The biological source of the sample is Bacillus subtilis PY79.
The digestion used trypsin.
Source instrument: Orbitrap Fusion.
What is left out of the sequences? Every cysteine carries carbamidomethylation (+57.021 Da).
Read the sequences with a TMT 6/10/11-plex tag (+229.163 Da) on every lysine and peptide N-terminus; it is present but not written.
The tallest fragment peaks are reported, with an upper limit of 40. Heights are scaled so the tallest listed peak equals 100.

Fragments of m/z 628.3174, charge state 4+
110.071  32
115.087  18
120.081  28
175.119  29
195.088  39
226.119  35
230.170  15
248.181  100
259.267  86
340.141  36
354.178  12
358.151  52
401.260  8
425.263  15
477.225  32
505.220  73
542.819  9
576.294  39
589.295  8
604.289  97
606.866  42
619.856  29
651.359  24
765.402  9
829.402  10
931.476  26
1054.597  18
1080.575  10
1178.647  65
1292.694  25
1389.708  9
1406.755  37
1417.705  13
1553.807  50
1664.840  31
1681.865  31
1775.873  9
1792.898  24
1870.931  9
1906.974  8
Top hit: HGYFVPQQFNNPSNPEIHR
Chance of being right: 90%
Chemical formula: C111[13C]4H165N32[15N]O31; Calculated monoisotopic mass: 2509.2454 Da; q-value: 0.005; Observed mass: 2509.240 Da
Peak annotations: 110.071 -> imm. H; 175.119 -> y1; 120.081 -> imm. F; 931.476 -> y8-H2O; 651.359 -> y5; 230.170 -> tag ion; 425.263 -> y3; 765.402 -> y6; 589.295 -> y10 2+